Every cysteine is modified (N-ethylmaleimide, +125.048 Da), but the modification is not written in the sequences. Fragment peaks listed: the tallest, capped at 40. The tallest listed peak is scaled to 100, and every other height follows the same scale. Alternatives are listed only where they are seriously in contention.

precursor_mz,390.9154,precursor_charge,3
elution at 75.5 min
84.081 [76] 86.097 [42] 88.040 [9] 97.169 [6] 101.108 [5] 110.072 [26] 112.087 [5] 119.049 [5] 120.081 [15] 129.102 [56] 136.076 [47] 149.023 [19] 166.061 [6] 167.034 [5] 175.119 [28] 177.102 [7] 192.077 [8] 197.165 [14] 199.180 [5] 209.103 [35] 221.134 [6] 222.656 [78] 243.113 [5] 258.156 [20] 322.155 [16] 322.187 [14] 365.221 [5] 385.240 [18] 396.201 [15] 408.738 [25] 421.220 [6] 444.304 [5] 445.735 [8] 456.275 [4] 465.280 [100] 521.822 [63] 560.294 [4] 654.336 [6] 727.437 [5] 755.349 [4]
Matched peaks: {"y1": 175.119, "y3": 444.304, "y3 2+": 222.656, "y6 2+": 365.221, "y7 2+": 408.738, "y8 2+": 465.280, "y9 2+": 521.822, "b7": 727.437, "y8-H2O 2+": 456.275, "a1": 101.108, "p-NH3 3+": 385.240, "imm K-NH3": 84.081, "imm L/I": 86.097, "imm D": 88.040, "imm R-NH3": 112.087}
What it could be: {"KILSAVDLRR": "99%"}
PTMs: none
Precursor error: -0.1 ppm
Share of listed intensity explained: 57%
Backbone bonds with an ion: 6 of 9
From protein: Metastasis-associated protein MTA3 (MTA1-like, A0A0B4KG70)
Residues: 840-849
Protein's organism: Drosophila melanogaster

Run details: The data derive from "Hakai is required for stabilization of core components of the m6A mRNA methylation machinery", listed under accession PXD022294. Sample: Drosophila melanogaster. Experimental condition: strain: S2R+; material: cells; genotype: control knockdown (lacZ dsRNA). Proteins were subjected to digestion with trypsin. Precursors were fragmented using HCD; instrument: Q Exactive Plus.